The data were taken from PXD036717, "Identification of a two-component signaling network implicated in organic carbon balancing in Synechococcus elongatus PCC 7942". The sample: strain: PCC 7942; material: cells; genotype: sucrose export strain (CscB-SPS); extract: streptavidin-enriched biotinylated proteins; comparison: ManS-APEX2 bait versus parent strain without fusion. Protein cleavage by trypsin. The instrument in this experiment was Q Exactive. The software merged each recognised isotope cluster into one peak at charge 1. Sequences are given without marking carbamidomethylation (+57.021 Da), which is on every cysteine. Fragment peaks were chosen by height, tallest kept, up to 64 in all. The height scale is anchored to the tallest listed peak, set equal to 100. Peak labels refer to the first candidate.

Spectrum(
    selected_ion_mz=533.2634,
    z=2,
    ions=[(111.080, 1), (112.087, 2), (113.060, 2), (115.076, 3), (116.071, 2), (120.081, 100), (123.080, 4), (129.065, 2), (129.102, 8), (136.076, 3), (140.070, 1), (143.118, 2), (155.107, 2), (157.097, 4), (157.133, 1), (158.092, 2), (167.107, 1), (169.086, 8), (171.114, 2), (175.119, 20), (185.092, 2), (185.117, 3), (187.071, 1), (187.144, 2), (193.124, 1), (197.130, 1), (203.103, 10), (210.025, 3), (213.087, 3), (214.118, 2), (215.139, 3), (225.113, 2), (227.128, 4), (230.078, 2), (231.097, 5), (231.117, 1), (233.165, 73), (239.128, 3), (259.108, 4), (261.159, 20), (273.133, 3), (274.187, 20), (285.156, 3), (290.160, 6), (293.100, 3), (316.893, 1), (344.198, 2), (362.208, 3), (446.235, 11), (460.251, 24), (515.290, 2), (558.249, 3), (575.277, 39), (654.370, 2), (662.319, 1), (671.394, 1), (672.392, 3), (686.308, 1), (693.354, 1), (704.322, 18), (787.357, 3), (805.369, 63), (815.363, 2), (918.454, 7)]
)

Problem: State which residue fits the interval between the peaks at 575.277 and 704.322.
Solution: Peak-to-peak difference 129.045; matches glutamate (E), residue mass 129.043.

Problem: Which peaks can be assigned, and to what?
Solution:
- 112.087: imm(R-NH3)
- 120.081: imm(F)
- 158.092: y1-NH3
- 175.119: y1
- 187.071: internal GE
- 187.144: internal LT-CO
- 197.130: internal LT-H2O
- 203.103: internal TE-CO
- 213.087: internal TE-H2O
- 215.139: internal LT
- 231.097: internal TE
- 233.165: a2
- 261.159: b2
- 274.187: y2
- 344.198: b3-H2O
- 362.208: b3
- 460.251: y4
- 558.249: y5-NH3
- 575.277: y5
- 686.308: y6-H2O
- 704.322: y6
- 787.357: y7-H2O
- 805.369: y7
- 918.454: y8

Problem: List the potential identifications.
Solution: FLTEN(+0.98)GEVR
Confidence: 0.99
Lower-ranked matches: n/a

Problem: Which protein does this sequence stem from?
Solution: FHA domain containing protein (Synpcc7942_0565, Q31QS2), residues 136 to 144.

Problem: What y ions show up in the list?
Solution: y1, y2, y4, y5, y6, y7 and y8.